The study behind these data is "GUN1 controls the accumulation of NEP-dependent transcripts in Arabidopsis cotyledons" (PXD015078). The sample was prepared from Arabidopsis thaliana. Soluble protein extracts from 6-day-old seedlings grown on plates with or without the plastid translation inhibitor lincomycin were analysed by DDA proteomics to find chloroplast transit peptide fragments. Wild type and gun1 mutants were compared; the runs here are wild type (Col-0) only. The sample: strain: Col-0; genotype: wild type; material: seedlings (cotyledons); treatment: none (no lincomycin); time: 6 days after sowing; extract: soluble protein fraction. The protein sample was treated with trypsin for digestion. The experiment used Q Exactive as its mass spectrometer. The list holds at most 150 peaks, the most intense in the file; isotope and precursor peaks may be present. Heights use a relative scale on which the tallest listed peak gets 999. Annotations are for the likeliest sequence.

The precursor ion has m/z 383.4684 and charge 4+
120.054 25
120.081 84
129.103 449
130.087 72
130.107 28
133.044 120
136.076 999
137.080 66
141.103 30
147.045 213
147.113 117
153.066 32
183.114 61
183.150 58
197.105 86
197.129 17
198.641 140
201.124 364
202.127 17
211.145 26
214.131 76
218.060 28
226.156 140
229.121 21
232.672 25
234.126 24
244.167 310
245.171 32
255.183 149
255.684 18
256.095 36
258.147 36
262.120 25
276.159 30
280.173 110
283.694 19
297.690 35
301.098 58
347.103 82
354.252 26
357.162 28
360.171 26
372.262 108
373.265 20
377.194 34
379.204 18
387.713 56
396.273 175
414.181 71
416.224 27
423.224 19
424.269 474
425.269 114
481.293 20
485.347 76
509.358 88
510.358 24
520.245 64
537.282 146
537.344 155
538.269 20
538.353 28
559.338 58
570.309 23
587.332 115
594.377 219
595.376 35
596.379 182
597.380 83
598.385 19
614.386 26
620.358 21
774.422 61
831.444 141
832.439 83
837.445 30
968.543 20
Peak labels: y1+ 147.11; y2+ 244.17; y3+ 372.26; y4+ 485.35; y5+ 614.39; y6+ 774.42; y6++ 387.71; y7+ 831.44; y7++ 416.22; b3+ 377.19; b5+ 587.33; y1-H2O+ 129.10; y1-NH3+ 130.09; y2-H2O+ 226.16; y3-H2O+ 354.25; y5-H2O+ 596.38; y6-NH3++ 379.20; b3-NH3+ 360.17; b5-NH3+ 570.31; a5+ 559.34; int. GC[Carbamidomethyl]T[Formyl] 347.10; int. GRPL 424.27; C(cam) immonium 133.04; Y immonium 136.08; y1-H2O+ iso1 130.11; Y immonium iso1 137.08; y2+ iso1 245.17; y3+ iso1 373.27; int. GRPL iso1 425.27; y5-H2O+ iso1 597.38; y5-H2O+ iso2 598.39
Likeliest peptide: YGRPLLGC[Carbamidomethyl]T[Formyl]IKPK
Confidence in the match: fairly high, 90%
Also possible: none
PTMs: carbamidomethylation on C8 and formylation on T9
Formula: C69H115N19O18S
Bond coverage: 9 of 12
Observed mass: 1529.844 Da